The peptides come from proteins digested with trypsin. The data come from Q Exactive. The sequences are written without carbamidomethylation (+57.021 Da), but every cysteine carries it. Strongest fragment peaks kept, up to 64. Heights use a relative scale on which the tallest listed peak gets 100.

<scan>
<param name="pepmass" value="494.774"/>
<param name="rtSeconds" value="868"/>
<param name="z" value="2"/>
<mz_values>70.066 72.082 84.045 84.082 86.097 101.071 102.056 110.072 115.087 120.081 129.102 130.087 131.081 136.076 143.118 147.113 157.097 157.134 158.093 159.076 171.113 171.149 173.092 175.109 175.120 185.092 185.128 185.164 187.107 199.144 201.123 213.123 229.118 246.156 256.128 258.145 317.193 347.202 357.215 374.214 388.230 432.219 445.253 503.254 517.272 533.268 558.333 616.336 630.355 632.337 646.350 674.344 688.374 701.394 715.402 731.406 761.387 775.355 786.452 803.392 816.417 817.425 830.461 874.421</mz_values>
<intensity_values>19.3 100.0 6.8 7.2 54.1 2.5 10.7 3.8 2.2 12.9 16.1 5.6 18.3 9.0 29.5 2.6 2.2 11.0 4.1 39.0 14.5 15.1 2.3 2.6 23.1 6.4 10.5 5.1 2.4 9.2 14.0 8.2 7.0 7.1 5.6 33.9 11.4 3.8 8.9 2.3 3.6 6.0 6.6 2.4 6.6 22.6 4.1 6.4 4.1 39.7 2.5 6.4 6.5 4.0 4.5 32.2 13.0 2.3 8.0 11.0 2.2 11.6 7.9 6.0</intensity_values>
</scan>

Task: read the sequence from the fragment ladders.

Precursor: m/z 494.774; charge: 2+; neutral mass: 987.533 Da.

y series, C-terminal end first, starting from the mass of water plus a proton (19.018):
y1 175.120: +156.102 = R
y2 246.156: +71.036 = A
y3 317.193: +71.037 = A
y4 432.219: +115.026 = D
y5 533.268: +101.049 = T
y6 632.337: +99.069 = V
y7 731.406: +99.069 = V
Whole peptide (MH+) minus the last y ion: 257.13 = a gap that could be A + W, or E + K, or R + T

b series, read from the N-terminus, starting from a proton (1.007):
b2 159.076: +158.069 = a gap that could be A + S, or G + T
b3 258.145: +99.069 = V
b4 357.215: +99.070 = V

That gives [gap 158.069]VVVTDAAR; these steps do not settle the rest.

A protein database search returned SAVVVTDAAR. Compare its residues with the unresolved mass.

SA accounts for the 158.069 gap (calc. 158.069).
Its calculated mass is 987.535 Da, and the precursor gives 987.533.

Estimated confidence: secure, 99%
Fragment ions: 72.082 = immonium V | 131.081 = a2 | 143.118 = internal AV-CO | 158.093 = y1-NH3 | 159.076 = b2 | 171.113 = internal AV | 171.149 = internal VV-CO | 175.120 = y1 | 199.144 = internal VV | 201.123 = internal VT | 246.156 = y2 | 258.145 = b3 | 317.193 = y3 | 357.215 = b4 | 432.219 = y4 | 533.268 = y5 | 632.337 = y6 | 731.406 = y7